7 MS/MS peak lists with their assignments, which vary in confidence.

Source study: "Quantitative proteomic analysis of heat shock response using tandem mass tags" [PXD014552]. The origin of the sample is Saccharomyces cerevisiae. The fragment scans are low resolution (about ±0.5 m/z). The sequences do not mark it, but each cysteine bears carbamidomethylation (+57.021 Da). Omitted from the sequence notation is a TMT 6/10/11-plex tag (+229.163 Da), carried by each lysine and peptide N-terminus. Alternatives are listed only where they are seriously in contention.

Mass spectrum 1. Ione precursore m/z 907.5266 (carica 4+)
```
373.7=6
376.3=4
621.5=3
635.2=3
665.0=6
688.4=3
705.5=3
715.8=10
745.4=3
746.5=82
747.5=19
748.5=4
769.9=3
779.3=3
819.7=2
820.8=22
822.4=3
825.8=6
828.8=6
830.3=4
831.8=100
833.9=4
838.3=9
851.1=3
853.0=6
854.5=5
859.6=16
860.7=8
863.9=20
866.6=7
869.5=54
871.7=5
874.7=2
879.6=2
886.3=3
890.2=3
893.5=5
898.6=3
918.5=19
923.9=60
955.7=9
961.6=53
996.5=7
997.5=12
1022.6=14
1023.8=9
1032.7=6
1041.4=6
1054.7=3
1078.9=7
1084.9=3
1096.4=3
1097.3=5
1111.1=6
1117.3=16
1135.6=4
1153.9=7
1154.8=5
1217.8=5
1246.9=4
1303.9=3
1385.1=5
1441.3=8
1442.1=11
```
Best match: EIVKIAESTPLPVGVAENWLYLPCIK
Reliability: very strong, 99%
Other candidates: n/a
Elemental formula: C161[13C]12H279N34[15N]3O44S; Backbone bonds with an ion: 10 of 25; Observed mass: 3626.077 Da
Annotation:
- y1, 376.3
- y4, 746.5
- y5, 859.6
- y6, 1022.6
- y7, 1135.6
- b7^2, 621.5
- b9^2, 715.8
- b11^2, 820.8
- b13^2, 918.5
- b18^2, 1153.9
- b19^2, 1246.9
- b22^2, 1441.3
- y4 13C, 747.5
- y5 13C, 860.7
- y6 13C, 1023.8

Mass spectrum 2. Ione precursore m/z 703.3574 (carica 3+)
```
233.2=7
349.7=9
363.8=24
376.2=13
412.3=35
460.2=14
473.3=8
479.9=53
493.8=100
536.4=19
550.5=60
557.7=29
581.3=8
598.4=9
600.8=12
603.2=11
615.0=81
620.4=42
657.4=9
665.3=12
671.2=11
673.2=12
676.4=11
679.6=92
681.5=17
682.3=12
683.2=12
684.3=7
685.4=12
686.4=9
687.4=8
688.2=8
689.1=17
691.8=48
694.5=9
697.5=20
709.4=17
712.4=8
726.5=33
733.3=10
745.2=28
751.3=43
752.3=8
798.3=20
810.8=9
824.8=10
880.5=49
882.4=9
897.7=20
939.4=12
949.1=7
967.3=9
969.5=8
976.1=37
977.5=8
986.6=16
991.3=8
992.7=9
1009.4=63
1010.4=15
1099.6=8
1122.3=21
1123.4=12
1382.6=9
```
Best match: RIVQPYIEEMCNNGR
Reliability: very strong, 99%
Other candidates: n/a
Elemental formula: C86[13C]4H147N26[15N]O27S2; Backbone bonds with an ion: 11 of 14; Observed mass: 2107.050 Da
Annotation:
- y4, 460.2
- y5, 620.4
- y6, 751.3
- y6^2, 376.2
- y7, 880.5
- y8, 1009.4
- y9, 1122.3
- y11, 1382.6
- y11^2, 691.8
- b3, 598.4
- b4, 726.5
- b4^2, 363.8
- b5^2, 412.3
- b6, 986.6
- b6^2, 493.8
- b7, 1099.6
- b7^2, 550.5
- b8^2, 615.0
- b9^2, 679.6
- b10^2, 745.2
- b11^2, 824.8
- b12^2, 882.4
- b13^2, 939.4
- y5-NH3, 603.2
- y6-H2O, 733.3
- b3-NH3, 581.3
- b4-NH3, 709.4
- b6-NH3, 969.5
- precursor-H2O^3, 697.5
- y6 13C, 752.3
- y8 13C, 1010.4
- y9 13C, 1123.4

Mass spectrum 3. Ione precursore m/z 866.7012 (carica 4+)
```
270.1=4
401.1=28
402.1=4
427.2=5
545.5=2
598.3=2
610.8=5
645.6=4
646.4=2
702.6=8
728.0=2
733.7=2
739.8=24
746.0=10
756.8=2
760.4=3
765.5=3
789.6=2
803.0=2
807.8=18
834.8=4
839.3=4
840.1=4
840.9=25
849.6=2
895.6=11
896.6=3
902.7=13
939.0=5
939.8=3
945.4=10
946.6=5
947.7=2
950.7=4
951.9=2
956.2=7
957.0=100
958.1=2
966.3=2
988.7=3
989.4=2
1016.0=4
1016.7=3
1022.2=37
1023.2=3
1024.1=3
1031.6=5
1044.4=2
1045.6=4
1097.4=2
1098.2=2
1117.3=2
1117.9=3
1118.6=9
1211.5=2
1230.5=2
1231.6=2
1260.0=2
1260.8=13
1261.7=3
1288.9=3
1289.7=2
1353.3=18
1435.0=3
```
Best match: unknown
Observed mass: 3462.776 Da

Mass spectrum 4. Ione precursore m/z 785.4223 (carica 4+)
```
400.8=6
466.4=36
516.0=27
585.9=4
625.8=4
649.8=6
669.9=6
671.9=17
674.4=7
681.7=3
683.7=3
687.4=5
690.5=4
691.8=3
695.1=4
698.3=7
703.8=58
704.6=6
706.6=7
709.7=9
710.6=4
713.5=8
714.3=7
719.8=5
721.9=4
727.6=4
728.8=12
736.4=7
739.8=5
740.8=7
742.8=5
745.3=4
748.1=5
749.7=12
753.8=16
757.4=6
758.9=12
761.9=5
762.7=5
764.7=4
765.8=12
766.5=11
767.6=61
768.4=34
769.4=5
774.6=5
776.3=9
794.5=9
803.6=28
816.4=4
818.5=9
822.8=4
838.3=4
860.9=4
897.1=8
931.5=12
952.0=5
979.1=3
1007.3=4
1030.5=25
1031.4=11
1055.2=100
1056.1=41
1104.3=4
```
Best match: no reliable match
Observed mass: 3137.660 Da

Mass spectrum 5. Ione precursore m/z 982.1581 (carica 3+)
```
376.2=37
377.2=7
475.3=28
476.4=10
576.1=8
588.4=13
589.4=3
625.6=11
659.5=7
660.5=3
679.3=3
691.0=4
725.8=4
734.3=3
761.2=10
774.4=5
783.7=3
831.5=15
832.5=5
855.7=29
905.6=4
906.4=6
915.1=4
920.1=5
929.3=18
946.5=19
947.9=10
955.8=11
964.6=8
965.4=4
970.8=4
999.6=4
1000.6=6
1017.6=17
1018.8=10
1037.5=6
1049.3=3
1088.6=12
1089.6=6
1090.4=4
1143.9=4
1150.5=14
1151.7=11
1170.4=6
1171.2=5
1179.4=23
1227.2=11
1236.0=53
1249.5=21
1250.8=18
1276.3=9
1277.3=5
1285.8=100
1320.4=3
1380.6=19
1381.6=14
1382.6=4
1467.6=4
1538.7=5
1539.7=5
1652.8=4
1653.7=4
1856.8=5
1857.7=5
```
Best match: VFDCGDNIVMSANGFAADGDALVK
Reliability: very strong, 99%
Other candidates: n/a
Elemental formula: C122[13C]8H204N30[15N]2O41S2; Backbone bonds with an ion: 16 of 23; Observed mass: 2943.452 Da
Annotation:
- y1, 376.2
- y2, 475.3
- y3, 588.4
- y4, 659.5
- y6, 831.5
- y7, 946.5
- y8, 1017.6
- y9, 1088.6
- b7, 1037.5
- b8, 1150.5
- b8^2, 576.1
- b9, 1249.5
- b9^2, 625.6
- b10, 1380.6
- b11, 1467.6
- b12, 1538.7
- b13, 1652.8
- b14^2, 855.7
- b15, 1856.8
- b15^2, 929.3
- b16^2, 964.6
- b21^2, 1179.4
- b22^2, 1236.0
- y8-H2O, 999.6
- b15-H2O^2, 920.1
- b23-H2O^2, 1276.3
- y1 13C, 377.2
- y3 13C, 589.4
- y4 13C, 660.5
- y6 13C, 832.5
- y9 13C, 1089.6
- b8 13C, 1151.7
- b10 13C, 1381.6
- b12 13C, 1539.7
- b13 13C, 1653.7
- b15 13C, 1857.7

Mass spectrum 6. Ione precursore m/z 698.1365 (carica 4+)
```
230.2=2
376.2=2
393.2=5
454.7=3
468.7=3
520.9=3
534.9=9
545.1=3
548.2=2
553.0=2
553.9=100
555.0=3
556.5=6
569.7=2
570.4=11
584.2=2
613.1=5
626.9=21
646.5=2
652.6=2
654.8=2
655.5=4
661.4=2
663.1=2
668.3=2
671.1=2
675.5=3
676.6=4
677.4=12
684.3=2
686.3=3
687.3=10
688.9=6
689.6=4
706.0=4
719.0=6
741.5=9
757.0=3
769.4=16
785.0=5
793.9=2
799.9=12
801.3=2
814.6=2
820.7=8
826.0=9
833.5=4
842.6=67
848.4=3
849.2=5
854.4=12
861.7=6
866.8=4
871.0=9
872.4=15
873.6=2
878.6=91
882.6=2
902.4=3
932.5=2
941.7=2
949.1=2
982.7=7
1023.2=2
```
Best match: TGKYCAITGASDGIGKEFAR
Reliability: very strong, 99%
Other candidates: n/a
Elemental formula: C114[13C]12H204N29[15N]3O36S; Backbone bonds with an ion: 12 of 19; Observed mass: 2788.517 Da
Annotation:
- y3, 393.2
- y8^2, 553.9
- y10^2, 654.8
- y12^2, 719.0
- y13^2, 769.4
- y14^2, 826.0
- y17^2, 1023.2
- y19^3, 820.7
- b5^2, 534.9
- b6^2, 570.4
- b7^2, 626.9
- b8^2, 677.4
- b10^2, 741.5
- b11^2, 785.0
- b12^2, 842.6
- b13^2, 871.0
- b17^3, 799.9
- b19^3, 872.4

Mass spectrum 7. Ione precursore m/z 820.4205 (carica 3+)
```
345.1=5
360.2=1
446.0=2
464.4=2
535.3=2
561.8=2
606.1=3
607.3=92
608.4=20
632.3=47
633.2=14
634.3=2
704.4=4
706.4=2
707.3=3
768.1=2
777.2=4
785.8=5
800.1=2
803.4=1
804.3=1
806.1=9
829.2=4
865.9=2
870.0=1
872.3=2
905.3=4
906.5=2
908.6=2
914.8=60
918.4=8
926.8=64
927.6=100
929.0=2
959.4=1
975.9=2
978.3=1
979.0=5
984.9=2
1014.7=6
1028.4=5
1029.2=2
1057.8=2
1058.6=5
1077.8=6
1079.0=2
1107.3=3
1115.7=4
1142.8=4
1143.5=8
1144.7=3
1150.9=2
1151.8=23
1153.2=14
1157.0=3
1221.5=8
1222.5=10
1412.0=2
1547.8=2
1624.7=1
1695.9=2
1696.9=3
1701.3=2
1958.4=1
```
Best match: DFDPVSGTFKCDAGVVMR
Reliability: very strong, 99%
Other candidates: n/a
Elemental formula: C102[13C]8H173N25[15N]2O32S2; Backbone bonds with an ion: 11 of 17; Observed mass: 2458.240 Da
Annotation:
- y6, 632.3
- y10^2, 706.4
- y12^2, 785.8
- y13^2, 829.2
- y15^2, 926.8
- y16^2, 984.9
- b1, 345.1
- b3, 607.3
- b4, 704.4
- b12^2, 914.8
- b15^2, 1028.4
- b16^2, 1077.8
- b17^2, 1143.5
- y15-NH3^2 or y15-H2O^2, 918.4
- b3 13C, 608.4
- y6 13C, 633.2